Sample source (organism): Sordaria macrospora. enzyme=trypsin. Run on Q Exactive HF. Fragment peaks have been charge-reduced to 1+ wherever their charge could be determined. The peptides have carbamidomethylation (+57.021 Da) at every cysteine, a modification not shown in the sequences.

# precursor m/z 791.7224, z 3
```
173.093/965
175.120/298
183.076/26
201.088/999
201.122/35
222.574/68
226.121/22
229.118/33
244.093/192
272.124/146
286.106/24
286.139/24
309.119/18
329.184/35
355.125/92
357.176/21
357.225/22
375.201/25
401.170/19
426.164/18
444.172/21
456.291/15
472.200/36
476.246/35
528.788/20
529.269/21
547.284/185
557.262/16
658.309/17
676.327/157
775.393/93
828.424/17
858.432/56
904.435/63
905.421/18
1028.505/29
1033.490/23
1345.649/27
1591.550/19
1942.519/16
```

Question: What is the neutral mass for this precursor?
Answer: Using (m/z − 1.00728) × 3, the mass is 2372.145 Da.

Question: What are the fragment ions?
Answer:
175.120	y1 +R
375.201	y3 +AE
476.246	y4 +T
547.284	y5 +A
676.327	y6 +E
775.393	y7 +V
904.435	y8 +E
1033.490	y9 +E
1345.649	y12 +PSK
201.088	b2 +AE
272.124	b3 +A
444.172	b5 +GD
557.262	b6 +L
1028.505	b10
529.269	y5-H2O
658.309	y6-H2O
183.076	b2-H2O
426.164	b5-H2O
905.421	b17-NH3(2+)
173.093	a2
201.122	LS internal
229.118	DL internal
244.093	AGD internal
286.139	GDL internal
357.176	AGDL internal
357.225	LSR internal
401.170	GDLD internal

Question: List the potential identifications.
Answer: AEAGDLDLSRPSKEEVEATAER
Posterior probability: 0.99

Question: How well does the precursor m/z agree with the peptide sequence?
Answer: m/z calculated: 791.7225. Resulting error: -0.1 ppm.